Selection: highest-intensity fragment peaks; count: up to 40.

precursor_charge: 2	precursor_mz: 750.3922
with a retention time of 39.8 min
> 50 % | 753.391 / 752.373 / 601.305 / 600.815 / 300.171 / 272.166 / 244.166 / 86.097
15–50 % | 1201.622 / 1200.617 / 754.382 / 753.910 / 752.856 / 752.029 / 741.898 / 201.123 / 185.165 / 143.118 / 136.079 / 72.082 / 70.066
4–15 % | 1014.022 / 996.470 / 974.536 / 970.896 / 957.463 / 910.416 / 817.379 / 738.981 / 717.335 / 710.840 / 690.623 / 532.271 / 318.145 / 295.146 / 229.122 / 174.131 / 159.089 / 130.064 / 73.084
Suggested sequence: WLPEGAQLVFDPK
Probability correct: 90%
Monoisotopic mass: 1498.7820 Da
Precursor error: -8.1 ppm
Matched intensity: 39%
Backbone bonds with an ion: 3 of 12
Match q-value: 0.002
Species: Pseudomonas putida
Neutral mass: 1498.770 Da
Assignments:
mz,ion
70.066,P immonium
72.082,V immonium
86.097,L/I immonium
159.089,W immonium
244.166,y2
300.171,b2
600.815,y11²⁺
741.898,prec-NH3²⁺
974.536,y9
1200.617,y11
1201.622,y11 M+1

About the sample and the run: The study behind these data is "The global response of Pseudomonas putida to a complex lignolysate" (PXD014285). Sample: Pseudomonas putida KT2440. Sample conditions: strain: KT2440; material: cell pellet; time: 10 hours. Proteolysis: trypsin. Spectra were acquired on 6550 iFunnel Q-TOF LC/MS.